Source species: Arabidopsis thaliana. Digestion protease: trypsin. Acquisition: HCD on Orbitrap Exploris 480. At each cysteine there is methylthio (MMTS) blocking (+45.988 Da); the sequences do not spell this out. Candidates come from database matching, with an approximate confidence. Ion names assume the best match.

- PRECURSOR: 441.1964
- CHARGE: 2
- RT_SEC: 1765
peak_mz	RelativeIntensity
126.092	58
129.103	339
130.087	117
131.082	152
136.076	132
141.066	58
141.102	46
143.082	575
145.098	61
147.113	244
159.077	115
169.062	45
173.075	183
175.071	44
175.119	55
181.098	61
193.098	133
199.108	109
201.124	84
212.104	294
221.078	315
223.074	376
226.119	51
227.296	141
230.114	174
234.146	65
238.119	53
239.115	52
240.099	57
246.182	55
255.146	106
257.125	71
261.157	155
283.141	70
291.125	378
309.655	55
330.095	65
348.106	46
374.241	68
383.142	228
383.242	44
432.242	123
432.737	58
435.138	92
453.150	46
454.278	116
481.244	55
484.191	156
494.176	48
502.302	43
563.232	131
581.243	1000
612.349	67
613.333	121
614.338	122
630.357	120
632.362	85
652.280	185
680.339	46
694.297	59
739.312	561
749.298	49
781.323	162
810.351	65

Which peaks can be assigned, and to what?
581.243 (y(5)), 143.082 (b(2)), 739.312 (y(7)), 291.125 (y(5)++), 129.103 (y(1)-H2O), 212.104 (b(3)-H2O), 147.113 (y(1)), 383.142 (y(3)), 652.280 (y(6)), 230.114 (b(3)), 484.191 (y(4)), 131.082 (int(AS-CO)), 563.232 (y(5)-H2O), 130.087 (y(1)-NH3), 159.077 (int(AS)), 199.108 (int(PT)), 435.138 (int(PTCS)), 283.141 (b(4)-H2O), 234.146 (y(2)), 330.095 (int(PTC-H2O)), 810.351 (y(8)), 181.098 (int(PT-H2O)), 141.066 (int(AS-H2O)), 481.244 (b(6)-H2O), 348.106 (int(PTC))

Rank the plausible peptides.
AASAPTCSK [0.99]

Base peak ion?
The ion at m/z 581.243 is y(5), corresponding to the last 5 residues (PTCSK), charge 1+.

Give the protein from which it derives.
Tripeptidyl-peptidase 2 (TPP2, F4JVN6), residues 1130 to 1138; the same sequence is also encoded elsewhere (other genes: 2).

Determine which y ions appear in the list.
y1, y2, y3, y4, y5, y6, y7 and y8.